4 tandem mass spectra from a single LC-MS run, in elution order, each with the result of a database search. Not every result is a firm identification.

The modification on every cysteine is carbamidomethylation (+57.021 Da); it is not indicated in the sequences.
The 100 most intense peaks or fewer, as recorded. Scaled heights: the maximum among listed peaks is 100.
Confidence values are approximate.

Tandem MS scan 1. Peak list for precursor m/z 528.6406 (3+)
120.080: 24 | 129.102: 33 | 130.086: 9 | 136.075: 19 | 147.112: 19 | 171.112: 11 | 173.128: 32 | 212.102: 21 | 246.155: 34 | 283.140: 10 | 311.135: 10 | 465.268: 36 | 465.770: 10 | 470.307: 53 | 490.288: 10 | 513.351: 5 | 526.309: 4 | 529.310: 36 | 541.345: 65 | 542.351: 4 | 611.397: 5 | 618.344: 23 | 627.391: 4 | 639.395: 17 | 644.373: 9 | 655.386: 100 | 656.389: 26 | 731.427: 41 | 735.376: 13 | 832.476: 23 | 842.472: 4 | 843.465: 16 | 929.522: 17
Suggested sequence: RLSLANPTIQTLEK [75%]; else RLSLANPTIQTIEK [25%]
The I/L forms fit the peaks equally well.
Marked peaks under the best match: 655.386 = b6; 541.345 = b5; 470.307 = b4; 731.427 = y6; 465.268 = y8(2+); 129.102 = y1-H2O; 656.389 = b6+i; 832.476 = y7; 618.344 = y5; 212.102 = internal NP; 147.112 = y1; 929.522 = y8; 283.140 = internal ANP; 490.288 = y4; 465.770 = y8(2+)+i; 130.086 = y1-NH3; 513.351 = a5; 627.391 = a6; 542.351 = b5+i

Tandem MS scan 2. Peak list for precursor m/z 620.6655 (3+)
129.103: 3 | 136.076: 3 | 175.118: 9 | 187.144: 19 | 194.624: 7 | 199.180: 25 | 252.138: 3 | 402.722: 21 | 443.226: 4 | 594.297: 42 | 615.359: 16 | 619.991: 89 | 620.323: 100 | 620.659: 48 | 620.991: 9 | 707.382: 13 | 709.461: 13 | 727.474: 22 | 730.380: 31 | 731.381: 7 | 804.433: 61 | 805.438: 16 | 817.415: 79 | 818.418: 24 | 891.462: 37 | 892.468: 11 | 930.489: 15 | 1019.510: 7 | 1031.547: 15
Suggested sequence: LINEPYVTISDNLNVR [90%]
Modifications: none; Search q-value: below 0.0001
Marked peaks: 817.415 = y7; 730.380 = b6; 199.180 = a2; 818.418 = y7+i; 615.359 = y5; 1031.547 = y9; 930.489 = b8; 175.118 = y1; 731.381 = b6+i; 136.076 = immonium Y
Likely also present: KIISLATIQSPLGSQFR, 3+, precursor 620.36. Ions: 594.297 = y5; 707.382 = y6; 727.474 = b7; 804.433 = y7; 891.462 = y8

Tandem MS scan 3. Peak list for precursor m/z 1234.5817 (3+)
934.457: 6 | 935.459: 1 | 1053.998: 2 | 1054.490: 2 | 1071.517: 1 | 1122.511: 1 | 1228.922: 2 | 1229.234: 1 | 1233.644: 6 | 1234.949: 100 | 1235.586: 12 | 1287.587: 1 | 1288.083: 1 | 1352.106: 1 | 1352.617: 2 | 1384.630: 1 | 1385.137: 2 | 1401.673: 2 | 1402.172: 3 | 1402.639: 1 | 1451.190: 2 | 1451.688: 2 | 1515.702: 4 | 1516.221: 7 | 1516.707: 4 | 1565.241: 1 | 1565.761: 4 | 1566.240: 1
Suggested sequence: SEDGALVEVVESKDHPWFVACQFHPEFTSTPR [90%]
Modifications: only the fixed ones; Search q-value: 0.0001
Marked peaks: 934.457 = y8; 1515.702 = y25(2+); 1402.172 = y23(2+)+i; 1401.673 = y23(2+); 1054.490 = y17(2+)+i; 1385.137 = b24(2+)+i; 1053.998 = y17(2+); 1228.922 = parent-NH3(3+); 1451.190 = y24(2+); 1451.688 = y24(2+)+i; 1565.241 = y26(2+); 1384.630 = b24(2+); 1288.083 = y21(2+)+i; 935.459 = y8+i; 1071.517 = y9; 1352.106 = y22(2+); 1122.511 = y18(2+); 1287.587 = y21(2+)

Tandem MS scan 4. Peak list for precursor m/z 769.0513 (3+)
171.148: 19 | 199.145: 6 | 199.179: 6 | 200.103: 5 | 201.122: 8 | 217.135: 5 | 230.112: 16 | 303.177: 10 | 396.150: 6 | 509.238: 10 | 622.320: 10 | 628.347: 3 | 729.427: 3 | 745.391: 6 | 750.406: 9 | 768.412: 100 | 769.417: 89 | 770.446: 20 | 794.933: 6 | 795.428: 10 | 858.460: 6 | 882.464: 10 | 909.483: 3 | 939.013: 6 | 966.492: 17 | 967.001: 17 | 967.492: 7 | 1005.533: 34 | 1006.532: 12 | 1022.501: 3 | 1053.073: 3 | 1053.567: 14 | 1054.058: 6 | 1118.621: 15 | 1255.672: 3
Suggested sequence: SGTQDDIVYAHIFEAILEQR [90%]
Modifications: none; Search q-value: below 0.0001
Marked peaks: 1005.533 = y8; 966.492 = y16(2+); 967.001 = y16(2+)+i; 230.112 = internal TQ; 1118.621 = y9; 1006.532 = y8+i; 795.428 = y13(2+)+i; 303.177 = y2; 794.933 = y13(2+); 745.391 = y12(2+); 858.460 = y7; 1255.672 = y10; 729.427 = y6; 628.347 = y10(2+)

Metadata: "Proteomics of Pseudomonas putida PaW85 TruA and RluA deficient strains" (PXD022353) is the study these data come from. Sampled organism(s): Pseudomonas putida KT2440. Sample conditions: strain: PaW85 (KT2440 isogenic); material: whole cells; genotype: rluA deletion; medium: M9 glucose + casamino acids; time: mid-log phase. Proteins were digested with trypsin. The instrument used was LTQ Orbitrap XL.